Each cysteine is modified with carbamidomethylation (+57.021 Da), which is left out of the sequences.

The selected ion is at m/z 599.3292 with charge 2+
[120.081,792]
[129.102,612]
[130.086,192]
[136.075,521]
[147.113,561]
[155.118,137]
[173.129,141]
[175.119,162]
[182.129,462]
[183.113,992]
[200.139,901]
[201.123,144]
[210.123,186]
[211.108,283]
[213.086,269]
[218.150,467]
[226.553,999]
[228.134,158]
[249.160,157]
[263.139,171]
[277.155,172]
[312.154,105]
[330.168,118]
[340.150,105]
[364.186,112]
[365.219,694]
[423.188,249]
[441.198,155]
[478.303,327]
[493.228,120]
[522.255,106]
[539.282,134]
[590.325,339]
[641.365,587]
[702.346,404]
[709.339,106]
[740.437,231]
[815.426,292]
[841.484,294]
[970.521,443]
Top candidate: QVETVYIFAK
Confidence: very high, 99%
Lower-ranked matches: n/a
Mods: none | Elemental formula: C57H88N12O16 | Monoisotopic mass: 1196.6441 Da | Precursor error: -0.2 ppm | Bond coverage: 8 of 9 | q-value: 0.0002 | Organism: Fervidobacterium pennivorans | Precursor neutral mass: 1196.644 Da
Fragment ions:
147.113 → y1
218.150 → y2
365.219 → y3
478.303 → y4
641.365 → y5
740.437 → y6
841.484 → y7
970.521 → y8
228.134 → b2
129.102 → y1-H2O
130.086 → y1-NH3
201.123 → y2-NH3
210.123 → b2-H2O
211.108 → b2-NH3
340.150 → b3-NH3
441.198 → b4-NH3
539.282 → b5-H2O
702.346 → b6-H2O
815.426 → b7-H2O
200.139 → a2
590.325 → precursor-H2O^2
249.160 → int. YI-CO
263.139 → int. VY
277.155 → int. YI
312.154 → int. VET-H2O
330.168 → int. VET
364.186 → int. TVY
493.228 → int. ETVY
120.081 → imm(F)
136.075 → imm(Y)

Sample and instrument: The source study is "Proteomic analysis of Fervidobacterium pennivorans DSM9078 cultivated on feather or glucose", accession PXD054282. Biological source: Fervidobacterium pennivorans DSM 9078. Recorded for this sample: strain: DSM 9078; genome: CP003260. Peptides were generated by digestion with trypsin. Instrument: Orbitrap Exploris 480.